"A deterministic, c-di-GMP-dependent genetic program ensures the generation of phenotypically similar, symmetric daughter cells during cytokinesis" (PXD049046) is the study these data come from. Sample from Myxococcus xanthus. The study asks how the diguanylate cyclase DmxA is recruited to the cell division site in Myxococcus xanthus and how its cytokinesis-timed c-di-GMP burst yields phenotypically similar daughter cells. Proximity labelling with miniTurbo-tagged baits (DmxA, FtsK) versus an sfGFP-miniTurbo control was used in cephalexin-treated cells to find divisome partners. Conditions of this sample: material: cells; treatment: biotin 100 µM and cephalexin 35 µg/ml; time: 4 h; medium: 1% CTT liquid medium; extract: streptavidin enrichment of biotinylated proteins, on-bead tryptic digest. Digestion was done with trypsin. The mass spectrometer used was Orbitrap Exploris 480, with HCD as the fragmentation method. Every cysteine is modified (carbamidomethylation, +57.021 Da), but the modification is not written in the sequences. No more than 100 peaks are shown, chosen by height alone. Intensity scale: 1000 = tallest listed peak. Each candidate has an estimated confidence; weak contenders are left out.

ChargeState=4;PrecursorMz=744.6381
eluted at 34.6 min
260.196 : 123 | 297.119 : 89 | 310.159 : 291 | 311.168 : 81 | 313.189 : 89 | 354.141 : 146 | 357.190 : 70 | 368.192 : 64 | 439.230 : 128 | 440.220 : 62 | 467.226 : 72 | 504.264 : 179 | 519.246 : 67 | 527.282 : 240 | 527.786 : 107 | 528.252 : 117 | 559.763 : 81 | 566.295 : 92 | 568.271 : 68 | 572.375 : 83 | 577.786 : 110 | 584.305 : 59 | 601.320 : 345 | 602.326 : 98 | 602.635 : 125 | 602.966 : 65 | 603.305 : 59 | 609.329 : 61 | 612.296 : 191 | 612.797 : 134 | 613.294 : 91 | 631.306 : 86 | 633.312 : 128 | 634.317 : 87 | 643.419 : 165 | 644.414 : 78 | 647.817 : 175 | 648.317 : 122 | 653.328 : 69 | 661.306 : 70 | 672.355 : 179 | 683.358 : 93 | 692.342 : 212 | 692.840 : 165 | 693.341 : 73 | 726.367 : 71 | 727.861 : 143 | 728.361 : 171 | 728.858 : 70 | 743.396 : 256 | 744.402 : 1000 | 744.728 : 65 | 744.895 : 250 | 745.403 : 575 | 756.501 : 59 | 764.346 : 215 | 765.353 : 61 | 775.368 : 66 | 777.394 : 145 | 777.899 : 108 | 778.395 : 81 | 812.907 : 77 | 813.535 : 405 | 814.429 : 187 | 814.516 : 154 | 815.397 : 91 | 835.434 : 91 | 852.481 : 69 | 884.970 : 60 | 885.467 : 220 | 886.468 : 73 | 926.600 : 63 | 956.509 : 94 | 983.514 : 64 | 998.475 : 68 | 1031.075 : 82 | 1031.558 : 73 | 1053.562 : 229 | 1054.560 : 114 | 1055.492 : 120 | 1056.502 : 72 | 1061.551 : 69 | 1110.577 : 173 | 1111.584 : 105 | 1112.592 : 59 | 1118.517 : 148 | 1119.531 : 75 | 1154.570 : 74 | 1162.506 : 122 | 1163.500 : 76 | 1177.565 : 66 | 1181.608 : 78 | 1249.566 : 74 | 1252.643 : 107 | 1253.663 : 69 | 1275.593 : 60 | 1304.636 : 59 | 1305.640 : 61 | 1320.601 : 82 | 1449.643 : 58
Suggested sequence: QLESK(bio)WGVSAAAVAVAAGPAAAAAPVEEK
Chance of being right: 85%
Chemical formula: C132H211N35O41S | Theoretical neutral mass: 2974.5222 Da | Explained intensity: 43% | Bond coverage: 17 of 28 | Organism: Myxococcus xanthus
Peak labels:
ion	m/z
internal-AAAV	313.19
b4-18	440.22
y4	504.26
b7-18(2+)	519.25
y11(2+)	527.28
y11(2+) M+1	527.79
b7(2+)	528.25
b8(2+)	577.79
y5	601.32
y5 M+1	602.33
b9-18(2+)	612.30
b9-18(2+) M+1	612.80
b9-18(2+) M+2	613.29
b10-18(2+)	647.82
b10-18(2+) M+1	648.32
y6	672.36
b11(2+)	692.34
b11(2+) M+1	692.84
b11(2+) M+2	693.34
y7-17	726.37
b12(2+)	727.86
b12(2+) M+1	728.36
b12(2+) M+2	728.86
b13(2+)	777.39
b13(2+) M+1	777.90
b13(2+) M+2	778.40
b14(2+)	812.91
y8	814.43
y9	885.47
y9 M+1	886.47
y10	956.51
b6	998.48
y11	1053.56
y11 M+1	1054.56
b7	1055.49
b7 M+1	1056.50
y12	1110.58
y12 M+1	1111.58
y12 M+2	1112.59
b8	1154.57
y13	1181.61
y14	1252.64